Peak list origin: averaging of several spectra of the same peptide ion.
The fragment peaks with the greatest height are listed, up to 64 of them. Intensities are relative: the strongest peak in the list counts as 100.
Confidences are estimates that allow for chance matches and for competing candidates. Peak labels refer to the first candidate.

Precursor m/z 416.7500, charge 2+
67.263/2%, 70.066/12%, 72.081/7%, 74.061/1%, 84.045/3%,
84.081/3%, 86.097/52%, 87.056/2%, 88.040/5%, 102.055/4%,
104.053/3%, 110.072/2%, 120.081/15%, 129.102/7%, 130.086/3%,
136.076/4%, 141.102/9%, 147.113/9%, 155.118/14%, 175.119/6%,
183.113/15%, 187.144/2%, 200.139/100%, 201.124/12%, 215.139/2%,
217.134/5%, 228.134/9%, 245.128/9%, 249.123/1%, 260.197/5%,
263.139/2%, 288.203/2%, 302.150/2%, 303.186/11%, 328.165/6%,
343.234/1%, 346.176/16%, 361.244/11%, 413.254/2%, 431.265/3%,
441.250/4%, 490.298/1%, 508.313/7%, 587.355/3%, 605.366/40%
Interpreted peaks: 147.113 = y1 | 260.197 = y2 | 361.244 = y3 | 508.313 = y4 | 605.366 = y5 | 303.186 = y5^2+ | 228.134 = b2 | 129.102 = y1-H2O | 130.086 = y1-NH3 | 343.234 = y3-H2O | 490.298 = y4-H2O | 587.355 = y5-H2O | 87.056 = a1 | 200.139 = a2 | 187.144 = internal TL-CO | 215.139 = internal TL | 217.134 = internal PF-CO | 245.128 = internal PF | 249.123 = internal FT | 328.165 = internal PFT-H2O | 346.176 = internal PFT | 70.066 = immonium P | 74.061 = immonium T | 84.081 = immonium K-NH3 | 86.097 = immonium L/I | 120.081 = immonium F
Possible identities:
1. NIPFTLK (99%)
Modifications: none; Monoisotopic mass: 831.4854 Da; Explained intensity: 77%

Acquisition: Taxonomy: Escherichia coli. Fragmentation = HCD.